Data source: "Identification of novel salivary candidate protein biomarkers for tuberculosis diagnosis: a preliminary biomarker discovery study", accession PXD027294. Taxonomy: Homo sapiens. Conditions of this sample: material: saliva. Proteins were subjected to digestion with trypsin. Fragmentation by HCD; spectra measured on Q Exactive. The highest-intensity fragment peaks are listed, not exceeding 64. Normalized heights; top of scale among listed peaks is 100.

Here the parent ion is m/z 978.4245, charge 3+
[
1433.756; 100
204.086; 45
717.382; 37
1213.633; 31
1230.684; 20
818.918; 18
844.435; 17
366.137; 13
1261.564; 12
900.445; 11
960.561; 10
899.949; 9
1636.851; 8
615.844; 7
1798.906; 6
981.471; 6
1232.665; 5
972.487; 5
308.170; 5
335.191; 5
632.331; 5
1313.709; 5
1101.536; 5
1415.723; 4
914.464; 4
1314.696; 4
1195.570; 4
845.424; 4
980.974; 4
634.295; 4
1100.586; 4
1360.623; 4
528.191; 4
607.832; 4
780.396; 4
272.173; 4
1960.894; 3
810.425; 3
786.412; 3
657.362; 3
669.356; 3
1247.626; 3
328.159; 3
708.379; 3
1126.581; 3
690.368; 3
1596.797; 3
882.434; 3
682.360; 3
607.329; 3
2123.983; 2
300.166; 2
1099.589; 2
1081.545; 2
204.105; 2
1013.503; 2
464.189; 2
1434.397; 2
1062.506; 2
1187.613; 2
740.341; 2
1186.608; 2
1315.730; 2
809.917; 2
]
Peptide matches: {"LGHIN[Glycan:HexNAc2Hex8]FTISTK": 0.90}
Theoretical neutral mass: 2932.2582 Da
Share of listed intensity explained: 61%
Protein match: Alpha-2-macroglobulin-like protein 1 (A2ML1, A8K2U0)
Organism: Homo sapiens
Neutral mass: 2932.252 Da
Order taken from the database: L1-H3, N5-F6, T7-I8, S9-K11
Ions assigned: 335.191 (y3), 810.425 (y7), 308.170 (b3), 682.360 (b6), 1099.589 (y10-H2O), 1100.586 (y10-NH3), 204.086 (HexNAc oxonium), 366.137 (HexHexNAc oxonium), 528.191 (Hex2HexNAc oxonium), 615.844 (Y0++), 717.382 (Y1++), 818.918 (Y2++), 899.949 (Y3++), 980.974 (Y4++), 1230.684 (Y0), 1433.756 (Y1), 1636.851 (Y2), 1798.906 (Y3), 900.445 (Y3++ M+1), 981.471 (Y4++ M+1)